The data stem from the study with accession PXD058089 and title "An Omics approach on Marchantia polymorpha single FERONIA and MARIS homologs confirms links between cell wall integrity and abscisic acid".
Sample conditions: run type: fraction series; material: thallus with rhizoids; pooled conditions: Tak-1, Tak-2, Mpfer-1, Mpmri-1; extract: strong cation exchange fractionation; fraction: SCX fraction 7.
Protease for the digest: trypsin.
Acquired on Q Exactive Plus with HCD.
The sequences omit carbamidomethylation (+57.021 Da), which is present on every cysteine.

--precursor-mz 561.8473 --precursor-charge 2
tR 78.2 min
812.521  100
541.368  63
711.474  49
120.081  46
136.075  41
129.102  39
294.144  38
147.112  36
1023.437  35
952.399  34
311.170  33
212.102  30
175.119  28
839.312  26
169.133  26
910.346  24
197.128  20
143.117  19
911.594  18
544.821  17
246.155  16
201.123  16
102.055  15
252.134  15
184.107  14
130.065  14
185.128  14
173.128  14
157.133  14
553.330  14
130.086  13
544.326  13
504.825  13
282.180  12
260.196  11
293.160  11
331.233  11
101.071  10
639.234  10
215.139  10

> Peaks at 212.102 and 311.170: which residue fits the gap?
A gap of 99.068 fits valine (V), residue mass 99.068.

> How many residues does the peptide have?
11 residues long.

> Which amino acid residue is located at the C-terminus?
Lysine (K)

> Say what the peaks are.
147.11 = y1, 260.20 = y2, 331.23 = y3, 541.37 = y5, 711.47 = y7, 812.52 = y8, 911.59 = y9, 504.83 = y10^2, 212.10 = b2, 311.17 = b3, 129.10 = y1-H2O, 130.09 = y1-NH3, 293.16 = b3-H2O, 294.14 = b3-NH3, 184.11 = a2, 553.33 = prec-NH3^2, 157.13 = internal LA-CO, 169.13 = internal PV-CO, 173.13 = internal VT-CO, 185.13 = internal LA, 197.13 = internal PV, 201.12 = internal VT, 282.18 = internal PLA

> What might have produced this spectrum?
NPVTGLPLALK (99%)

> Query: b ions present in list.
b2 and b3.

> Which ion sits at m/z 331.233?
The ion y3 gives the peak at m/z 331.233; it corresponds to the last 3 residues (ALK), charge 1+.

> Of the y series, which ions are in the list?
y1, y2, y3, y5, y7, y8, y9 and y10.